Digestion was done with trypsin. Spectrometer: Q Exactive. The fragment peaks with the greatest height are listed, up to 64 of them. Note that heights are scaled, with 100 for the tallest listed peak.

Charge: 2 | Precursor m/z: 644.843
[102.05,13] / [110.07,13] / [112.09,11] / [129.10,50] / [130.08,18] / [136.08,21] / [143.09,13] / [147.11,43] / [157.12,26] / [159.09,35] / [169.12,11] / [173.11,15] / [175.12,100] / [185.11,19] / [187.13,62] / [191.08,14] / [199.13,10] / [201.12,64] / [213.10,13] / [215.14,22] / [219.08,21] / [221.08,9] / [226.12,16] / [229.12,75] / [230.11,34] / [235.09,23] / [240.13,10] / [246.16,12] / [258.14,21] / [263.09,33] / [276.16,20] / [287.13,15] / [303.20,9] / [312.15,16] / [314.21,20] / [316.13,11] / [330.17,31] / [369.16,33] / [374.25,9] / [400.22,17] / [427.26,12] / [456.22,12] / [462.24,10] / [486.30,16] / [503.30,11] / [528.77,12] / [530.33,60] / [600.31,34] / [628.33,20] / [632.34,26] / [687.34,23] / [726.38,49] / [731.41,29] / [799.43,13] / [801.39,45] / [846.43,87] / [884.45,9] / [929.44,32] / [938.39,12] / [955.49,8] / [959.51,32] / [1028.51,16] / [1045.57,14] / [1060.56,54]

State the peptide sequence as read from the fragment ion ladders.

The precursor has m/z 644.843 and charge 2+, which gives a neutral mass of 1287.671 Da.

y series, C-terminal end first, starting from the mass of water plus a proton (19.018):
y1 175.12: +156.10 = R
y3 374.25: +199.13 = a gap, perhaps A + K
y4 503.30: +129.05 = E
y5 632.34: +129.04 = E
y6 731.41: +99.07 = V
y7 846.43: +115.02 = D
y8 959.51: +113.08 = L/I
y9 1060.56: +101.05 = T
The gap from the last y ion to the whole peptide (MH+) is 228.12, which corresponds to a gap, perhaps D + L/I, or E + V

Combined: [gap 228.12]TLDVEE[gap 199.13]R. These steps give only the mass of each gap. Any L could be I.

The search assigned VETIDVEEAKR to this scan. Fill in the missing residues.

228.12 = VE (calculated 228.111)
199.13 = AK (calculated 199.132)
The peptide's calculated mass is 1287.667 Da.

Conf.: very high, 99%
Annotation:
m/z 112.09: Imm-R-NH3
m/z 175.12: y1
m/z 201.12: a2
m/z 229.12: b2
m/z 312.15: b3-H2O
m/z 374.25: y3
m/z 503.30: y4
m/z 632.34: y5
m/z 731.41: y6
m/z 846.43: y7
m/z 959.51: y8
m/z 1060.56: y9
Looks chimeric with: LC(+45.99)VQNSPQEAR [z=2] - y2 246.16, b2 263.09, y5 600.31, y6 687.34, y7 801.39, y8 929.44, y9 1028.51